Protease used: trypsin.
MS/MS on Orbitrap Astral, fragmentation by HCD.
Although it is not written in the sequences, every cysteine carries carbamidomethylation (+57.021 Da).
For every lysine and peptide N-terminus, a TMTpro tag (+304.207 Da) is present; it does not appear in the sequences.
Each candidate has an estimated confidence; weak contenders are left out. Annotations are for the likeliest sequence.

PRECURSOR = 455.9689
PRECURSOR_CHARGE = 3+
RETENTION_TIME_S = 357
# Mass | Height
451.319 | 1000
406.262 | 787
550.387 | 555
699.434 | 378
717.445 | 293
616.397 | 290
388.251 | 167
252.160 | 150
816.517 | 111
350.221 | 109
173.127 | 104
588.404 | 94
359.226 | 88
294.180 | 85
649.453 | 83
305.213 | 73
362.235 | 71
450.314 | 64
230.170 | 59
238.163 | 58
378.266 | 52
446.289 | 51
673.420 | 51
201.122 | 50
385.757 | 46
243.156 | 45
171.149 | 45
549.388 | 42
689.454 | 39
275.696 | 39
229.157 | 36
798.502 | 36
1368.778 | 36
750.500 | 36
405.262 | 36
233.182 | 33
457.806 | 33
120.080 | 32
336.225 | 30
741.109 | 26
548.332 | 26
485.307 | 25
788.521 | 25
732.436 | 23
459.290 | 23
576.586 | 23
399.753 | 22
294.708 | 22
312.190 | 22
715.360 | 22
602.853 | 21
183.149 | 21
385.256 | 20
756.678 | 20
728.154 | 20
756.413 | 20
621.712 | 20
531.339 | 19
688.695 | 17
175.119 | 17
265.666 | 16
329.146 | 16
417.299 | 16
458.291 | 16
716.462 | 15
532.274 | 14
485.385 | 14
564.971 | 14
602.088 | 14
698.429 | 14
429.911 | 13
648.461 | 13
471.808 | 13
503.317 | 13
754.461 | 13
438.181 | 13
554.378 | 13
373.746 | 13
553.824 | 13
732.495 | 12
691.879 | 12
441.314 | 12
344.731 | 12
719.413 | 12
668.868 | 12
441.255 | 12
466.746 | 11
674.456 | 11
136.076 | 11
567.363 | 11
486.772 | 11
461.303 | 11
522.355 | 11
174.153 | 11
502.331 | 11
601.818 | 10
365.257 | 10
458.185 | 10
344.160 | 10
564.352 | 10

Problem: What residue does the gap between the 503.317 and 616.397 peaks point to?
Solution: Delta = 113.080; match: leucine or isoleucine (L/I) (residue mass 113.084).

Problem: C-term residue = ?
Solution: Lysine (K)

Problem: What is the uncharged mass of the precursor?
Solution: Neutral mass = 3 × (m/z − 1.00728) = 1364.885 Da.

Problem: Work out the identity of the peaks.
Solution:
ion	m/z
y1	451.32
y2	550.39
y2²⁺	275.70
y3	649.45
y4	750.50
b1	406.26
b2	503.32
b3	616.40
b4	717.45
b5	816.52
y4-H2O	732.50
b2-H2O	485.31
b4-H2O	699.43
b5-H2O	798.50
a1	378.27
a3	588.40
a4	689.45
a5	788.52
internal TV-CO	173.13
internal TV	201.12
internal PIT-H2O	294.18
internal PIT	312.19
tag ion	305.21

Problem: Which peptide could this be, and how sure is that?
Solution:
* TPITVVK, probability 0.99

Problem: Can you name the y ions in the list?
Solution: y1, y2, y3 and y4.

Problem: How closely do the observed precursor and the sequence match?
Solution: The calculated value is m/z 455.9702, and the resulting error is -2.9 ppm.